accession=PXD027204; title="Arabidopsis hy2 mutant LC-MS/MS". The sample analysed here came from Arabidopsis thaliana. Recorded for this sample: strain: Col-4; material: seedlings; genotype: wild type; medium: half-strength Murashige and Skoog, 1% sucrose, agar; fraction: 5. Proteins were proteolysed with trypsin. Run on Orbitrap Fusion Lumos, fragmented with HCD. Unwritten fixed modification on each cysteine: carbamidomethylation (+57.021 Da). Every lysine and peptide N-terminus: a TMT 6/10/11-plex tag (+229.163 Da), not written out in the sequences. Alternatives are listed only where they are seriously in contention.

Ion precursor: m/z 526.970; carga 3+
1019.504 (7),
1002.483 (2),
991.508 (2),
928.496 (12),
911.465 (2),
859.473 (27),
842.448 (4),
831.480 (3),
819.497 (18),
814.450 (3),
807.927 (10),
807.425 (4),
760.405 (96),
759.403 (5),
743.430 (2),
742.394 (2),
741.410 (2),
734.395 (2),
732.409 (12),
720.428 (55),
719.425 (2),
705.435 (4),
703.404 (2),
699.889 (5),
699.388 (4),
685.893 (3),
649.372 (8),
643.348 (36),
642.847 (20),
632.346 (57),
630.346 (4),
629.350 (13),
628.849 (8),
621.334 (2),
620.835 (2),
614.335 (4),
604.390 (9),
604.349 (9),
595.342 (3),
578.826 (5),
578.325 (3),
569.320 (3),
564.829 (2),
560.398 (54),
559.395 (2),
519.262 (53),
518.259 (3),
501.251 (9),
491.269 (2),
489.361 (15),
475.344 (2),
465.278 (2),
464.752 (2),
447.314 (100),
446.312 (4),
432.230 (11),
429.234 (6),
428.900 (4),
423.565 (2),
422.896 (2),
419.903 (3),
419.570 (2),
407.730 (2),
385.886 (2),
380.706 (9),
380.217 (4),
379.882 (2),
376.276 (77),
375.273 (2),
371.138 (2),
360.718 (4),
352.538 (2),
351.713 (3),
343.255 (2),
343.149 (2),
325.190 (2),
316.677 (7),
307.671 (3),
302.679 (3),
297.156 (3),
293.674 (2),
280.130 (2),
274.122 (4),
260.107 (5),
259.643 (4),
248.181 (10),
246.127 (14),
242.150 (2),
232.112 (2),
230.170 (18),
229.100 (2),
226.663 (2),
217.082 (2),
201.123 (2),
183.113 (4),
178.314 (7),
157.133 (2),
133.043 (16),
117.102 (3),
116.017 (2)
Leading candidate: SDSLQVCLAK, near certain, 99%
Modified residues: only the fixed ones
Theoretical neutral mass: 1577.8853 Da
Share of listed intensity explained: 68%
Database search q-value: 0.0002
Measured neutral mass: 1577.888 Da
Stretches of unproven order: S1-D2
Fragment matches: imm(C(cam)) (133.043); internal SL-H2O (183.113); internal SL (201.123); intact tag (230.170); internal VC-CO (232.112); internal LQ (242.150); internal CL-CO (246.127); internal VC (260.107); internal CL (274.122); y(4)^2+ (360.718); y(1) (376.276); b(2) (432.230); y(2) (447.314); a(3) (491.269); b(3)-H2O (501.251); b(3) (519.262); y(3) (560.398); a(4) (604.349); b(4)-H2O (614.335); b(4) (632.346); y(4)-NH3 (703.404); y(4) (720.428); a(5) (732.409); b(5)-H2O (742.394); b(5) (760.405); y(5) (819.497); a(6) (831.480); b(6)-NH3 (842.448); b(6) (859.473); a(7) (991.508); b(7)-NH3 (1002.483); b(7) (1019.504)